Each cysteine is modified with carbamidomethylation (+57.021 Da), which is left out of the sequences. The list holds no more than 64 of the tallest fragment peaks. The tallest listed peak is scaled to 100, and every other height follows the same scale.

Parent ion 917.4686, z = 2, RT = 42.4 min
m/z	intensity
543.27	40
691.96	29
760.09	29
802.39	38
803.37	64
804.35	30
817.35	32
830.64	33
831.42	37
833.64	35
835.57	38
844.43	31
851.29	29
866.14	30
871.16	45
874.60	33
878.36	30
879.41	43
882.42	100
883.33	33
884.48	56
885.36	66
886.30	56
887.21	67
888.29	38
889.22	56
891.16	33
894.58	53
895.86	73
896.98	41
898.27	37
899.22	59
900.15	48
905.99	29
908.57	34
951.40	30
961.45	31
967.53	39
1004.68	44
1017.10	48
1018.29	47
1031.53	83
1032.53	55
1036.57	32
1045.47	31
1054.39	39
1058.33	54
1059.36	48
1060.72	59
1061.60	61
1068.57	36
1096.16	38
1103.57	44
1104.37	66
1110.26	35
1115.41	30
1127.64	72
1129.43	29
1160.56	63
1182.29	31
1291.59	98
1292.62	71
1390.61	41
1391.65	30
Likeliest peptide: SLDKVMETQAQVDELK (near certain)
PTMs: none
Calculated mass: 1832.9190 Da
Precursor mass error: +2.0 ppm
Intensity explained: 24%
Bonds covered: 8 of 15
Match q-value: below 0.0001
Protein: Vesicle-associated membrane protein 7 (Vamp7, P70280)
Location: 122-137
Protein's organism: Mus musculus
Neutral mass: 1832.923 Da
Stretches of unproven order: S1-L2, T8-Q9, Q11-K16
Explained peaks: b5 at 543.27, y13²⁺ at 760.09, y7 at 802.39, b7 at 803.37, b7 13C at 804.35, y14²⁺ at 817.35, precursor-H2O²⁺ at 908.57, y9 at 1031.53, b10 at 1103.57, y10 at 1160.56, y11 at 1291.59, y11 13C at 1292.62, y12 at 1390.61, y12 13C at 1391.65

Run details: The sample was obtained from Mus musculus. Experimental condition: material: pulmonary artery smooth muscle cells; genotype: BMPR2 mutant, PERK conditional knockout; treatment: hypoxia. Digestion enzyme: trypsin. For these measurements the instrument was Orbitrap Fusion ETD. Fragment masses are of low resolution, good to about 0.5 m/z.